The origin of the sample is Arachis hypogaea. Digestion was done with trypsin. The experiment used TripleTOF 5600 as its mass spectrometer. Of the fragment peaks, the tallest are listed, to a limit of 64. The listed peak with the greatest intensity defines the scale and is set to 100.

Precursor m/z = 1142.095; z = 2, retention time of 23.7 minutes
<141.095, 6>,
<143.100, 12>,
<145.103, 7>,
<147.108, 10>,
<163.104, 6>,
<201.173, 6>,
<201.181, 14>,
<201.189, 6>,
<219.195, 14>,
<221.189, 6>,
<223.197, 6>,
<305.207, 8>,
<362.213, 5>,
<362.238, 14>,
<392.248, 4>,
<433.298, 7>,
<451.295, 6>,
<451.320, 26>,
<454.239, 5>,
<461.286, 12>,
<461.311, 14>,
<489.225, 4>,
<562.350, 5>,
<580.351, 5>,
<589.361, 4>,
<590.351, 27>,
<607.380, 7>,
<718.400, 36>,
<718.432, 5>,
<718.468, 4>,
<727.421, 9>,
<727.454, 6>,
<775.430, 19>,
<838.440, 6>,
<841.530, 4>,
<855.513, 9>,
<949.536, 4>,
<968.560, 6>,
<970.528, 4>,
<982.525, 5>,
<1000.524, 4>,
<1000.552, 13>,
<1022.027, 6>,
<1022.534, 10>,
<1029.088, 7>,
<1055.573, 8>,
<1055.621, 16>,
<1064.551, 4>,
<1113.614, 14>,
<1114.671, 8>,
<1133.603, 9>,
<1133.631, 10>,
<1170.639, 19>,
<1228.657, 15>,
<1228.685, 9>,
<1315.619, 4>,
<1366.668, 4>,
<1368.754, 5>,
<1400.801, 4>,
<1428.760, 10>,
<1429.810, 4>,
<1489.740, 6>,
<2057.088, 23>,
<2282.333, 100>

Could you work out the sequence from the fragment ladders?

The precursor appears at m/z 1142.095 with charge 2+; its neutral mass is 2282.175 Da.

y series, C-terminal end first, starting from the mass of water plus a proton (19.018):
y1 451.320: +432.302 = K(+304.21)
y2 580.351: +129.031 = E
y3 727.421: +147.070 = F
y5 968.560: +241.139 = a gap that fits L/I + Q (order open)
Step from the last y ion to MH+: 1314.62 = an open gap

b series | from N-terminus | start H+ (1.007):
b1 362.238: +361.231 = G with the terminal +304.21
b2 461.311: +99.073 = V
b3 590.351: +129.040 = E
b4 718.400: +128.049 = Q
b5 775.430: +57.030 = G
b7 1000.524: +225.094 = a gap that fits P + Q (order open)
b8 1113.614: +113.090 = L/I
b9 1228.657: +115.043 = D
b11 1428.760: +200.103 = a gap that fits L/I + S, or T + V (order open)

Given the precursor mass, the b ion at 1228.657 and the y ion at 968.560 break bonds that are 86.97 apart: S
Given the precursor mass, the b ion at 1428.760 and the y ion at 968.560 break bonds that are 113.13 apart: L/I
Given the precursor mass, the b ion at 1428.760 and the y ion at 727.421 break bonds that are 128.01 apart: Q

Result: [iTRAQ8plex]-GVEQG(225.094 Da)LDSLQFEK[iTRAQ8plex], incomplete where a mass is shown. Any L could be I.

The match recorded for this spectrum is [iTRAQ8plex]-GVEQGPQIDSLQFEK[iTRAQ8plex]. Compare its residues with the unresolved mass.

- PQ: calculated 225.111, observed 225.094
Its calculated mass is 2282.237 Da, and the precursor gives 2282.175.

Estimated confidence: high, 99%
Fragment annotation: 362.238: b1, 451.320: y1, 461.311: b2, 562.350: a3, 580.351: y2, 590.351: b3, 718.400: b4, 727.421: y3, 775.430: b5, 838.440: y12-H2O^2, 968.560: y5, 982.525: b7-H2O, 1000.524: b7, 1055.621: y6, 1113.614: b8, 1133.603: p-NH3^2, 1170.639: y7, 1228.657: b9, 1428.760: b11